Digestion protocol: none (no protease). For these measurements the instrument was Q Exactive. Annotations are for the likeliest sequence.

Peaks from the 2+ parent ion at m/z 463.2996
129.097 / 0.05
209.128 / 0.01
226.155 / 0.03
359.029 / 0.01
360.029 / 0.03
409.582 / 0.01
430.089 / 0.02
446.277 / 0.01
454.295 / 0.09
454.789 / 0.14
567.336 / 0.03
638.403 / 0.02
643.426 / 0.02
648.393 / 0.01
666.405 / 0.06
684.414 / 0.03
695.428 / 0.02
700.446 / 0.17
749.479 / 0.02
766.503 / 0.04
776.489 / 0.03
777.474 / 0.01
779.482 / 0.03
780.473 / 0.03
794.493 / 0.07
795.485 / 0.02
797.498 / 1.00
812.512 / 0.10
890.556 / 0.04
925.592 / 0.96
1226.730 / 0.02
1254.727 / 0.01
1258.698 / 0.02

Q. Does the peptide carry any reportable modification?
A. Modifications to report: none.

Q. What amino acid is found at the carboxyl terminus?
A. L/I, that is, leucine or isoleucine.

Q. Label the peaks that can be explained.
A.
643.426 → y5
700.446 → y6 +G
797.498 → y7 +P
226.155 → b2 +KP
567.336 → b5 +GQR
695.428 → b6 +K
794.493 → b7 +V
780.473 → y7-NH3
209.128 → b2-NH3
776.489 → b7-H2O
777.474 → b7-NH3
766.503 → a7
454.295 → prec-H2O++
454.789 → prec-NH3++
925.592 → prec
666.405 → internal-PGQRKV

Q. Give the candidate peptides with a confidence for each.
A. KPGQRKVL
Conf.: very strong

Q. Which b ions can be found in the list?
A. b2, b5, b6 and b7.

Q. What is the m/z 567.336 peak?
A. The peak at m/z 567.336 comes from b5, that is, the first 5 residues (KPGQR), charge 1+.

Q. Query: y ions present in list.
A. y5, y6 and y7.